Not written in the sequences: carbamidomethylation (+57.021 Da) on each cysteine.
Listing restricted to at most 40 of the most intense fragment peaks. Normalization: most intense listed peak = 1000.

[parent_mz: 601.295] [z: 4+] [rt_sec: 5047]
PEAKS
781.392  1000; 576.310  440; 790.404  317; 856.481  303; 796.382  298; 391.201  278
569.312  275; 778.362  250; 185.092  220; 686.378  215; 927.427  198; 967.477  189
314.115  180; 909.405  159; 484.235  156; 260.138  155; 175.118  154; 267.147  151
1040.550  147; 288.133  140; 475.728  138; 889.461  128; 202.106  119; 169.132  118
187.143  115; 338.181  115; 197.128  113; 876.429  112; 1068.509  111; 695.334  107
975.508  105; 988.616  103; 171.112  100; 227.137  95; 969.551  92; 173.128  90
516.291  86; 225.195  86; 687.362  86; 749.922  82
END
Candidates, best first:
* TVHLDETMLFFTWPDGHVTR, 90%
Mods: none
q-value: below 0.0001
From protein: Trimethyllysine dioxygenase, mitochondrial (Tmlhe, Q91ZE0)
Protein's organism: Mus musculus
Precursor neutral mass: 2401.151 Da
Order not shown by the fragments: T1-H3, L4-E6, L9-F11, P14-D15, G16-T19
What each peak is: a2 (173.128), y1 (175.118), int. TW-CO (260.138), int. TW (288.133), b3 (338.181), y7(2+) (391.201), y8-NH3(2+) (475.728), y8(2+) (484.235), y5 (569.312), b6 (695.334), b7-H2O (778.362), y7 (781.392), b7 (796.382), b8-H2O (909.405), b8 (927.427), y8 (967.477), y9 (1068.509)

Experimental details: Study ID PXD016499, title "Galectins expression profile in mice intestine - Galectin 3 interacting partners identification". Sample organism: Mus musculus. The study asks whether glycolipid- and galectin-driven (GL-Lect) endocytosis operates in mouse intestinal enterocytes. Galectins in jejunum enterocyte lysates were enriched with lactose beads and identified by MS. His-tagged galectin-3 bound to jejunum (versus PBS alone) was pulled down with Ni-NTA to identify its binding partners. Experimental condition: strain: C57BL/6; material: jejunum enterocytes. The sample was digested using trypsin. Spectra were acquired by HCD fragmentation.